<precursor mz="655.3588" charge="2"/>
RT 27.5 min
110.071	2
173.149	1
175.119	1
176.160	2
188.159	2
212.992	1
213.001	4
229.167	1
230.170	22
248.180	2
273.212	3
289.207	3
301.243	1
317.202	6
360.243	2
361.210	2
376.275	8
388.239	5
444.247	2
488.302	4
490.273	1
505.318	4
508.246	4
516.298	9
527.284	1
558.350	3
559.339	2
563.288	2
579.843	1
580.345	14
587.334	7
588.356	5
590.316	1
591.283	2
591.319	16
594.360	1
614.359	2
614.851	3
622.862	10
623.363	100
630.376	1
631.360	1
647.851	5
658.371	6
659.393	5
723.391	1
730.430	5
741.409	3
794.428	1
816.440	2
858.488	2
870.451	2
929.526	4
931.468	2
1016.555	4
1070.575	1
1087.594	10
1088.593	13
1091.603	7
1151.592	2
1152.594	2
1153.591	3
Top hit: [TMT6plex]-SAQAAM[Oxidation]EK[TMT6plex]
ID confidence: almost certain
PTMs: a TMT 6/10/11-plex tag on the N-terminus, oxidation on M6 and a TMT 6/10/11-plex tag on K8 | Calculated mass: 1308.7113 Da | Bond coverage: 7 of 7 | Protein match: Delta(3,5)-Delta(2,4)-dienoyl-CoA isomerase, mitochondrial (ECH1, F6S8M6) | Residues: 267-274 | Organism: Equus caballus | Measured neutral mass: 1308.703 Da | Stretches of unproven order: none
Fragment assignments:
110.071	2 "unknown"
173.149	1 "unknown"
175.119	1 "unknown"
176.160	2 "unknown"
188.159	2 "unknown"
212.992	1 "unknown"
213.001	4 "unknown"
229.167	1 "unknown"
230.170	22 "cleaved tag"
248.180	2 "unknown"
273.212	3 "unknown"
289.207	3 "a1"
301.243	1 "unknown"
317.202	6 "b1"
360.243	2 "a2"
361.210	2 "unknown"
376.275	8 "y1"
388.239	5 "b2"
444.247	2 "unknown"
488.302	4 "a3"
490.273	1 "unknown"
505.318	4 "y2"
508.246	4 "unknown"
516.298	9 "b3"
527.284	1 "unknown"
558.350	3 "unknown"
559.339	2 "a4"
563.288	2 "unknown"
579.843	1 "unknown"
580.345	14 "unknown"
587.334	7 "b4"
588.356	5 "y3-CH4SO"
590.316	1 "unknown"
591.283	2 "unknown"
591.319	16 "unknown"
594.360	1 "unknown"
614.359	2 "unknown"
614.851	3 "unknown"
622.862	10 "unknown"
623.363	100 "p-CH4SO++"
630.376	1 "a5"
631.360	1 "unknown"
647.851	5 "unknown"
658.371	6 "b5"
659.393	5 "y4-CH4SO"
723.391	1 "y4"
730.430	5 "y5-CH4SO"
741.409	3 "b6-CH4SO"
794.428	1 "y5"
816.440	2 "unknown"
858.488	2 "y6-CH4SO"
870.451	2 "b7-CH4SO"
929.526	4 "y7-CH4SO"
931.468	2 "unknown"
1016.555	4 "unknown"
1070.575	1 "unknown"
1087.594	10 "unknown"
1088.593	13 "unknown"
1091.603	7 "unknown"
1151.592	2 "unknown"
1152.594	2 "unknown"
1153.591	3 "unknown"

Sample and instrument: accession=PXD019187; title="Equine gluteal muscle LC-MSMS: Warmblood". The biological source of the sample is Equus caballus. Experimental condition: strain: Warmblood; material: gluteus medius muscle; mixed groups: myofibrillar myopathy and control horses in one TMT10 set; extract: RIPA buffer protein extract, tryptic peptides. Enzymatic digestion was performed using trypsin. Instrument used: Q Exactive HF.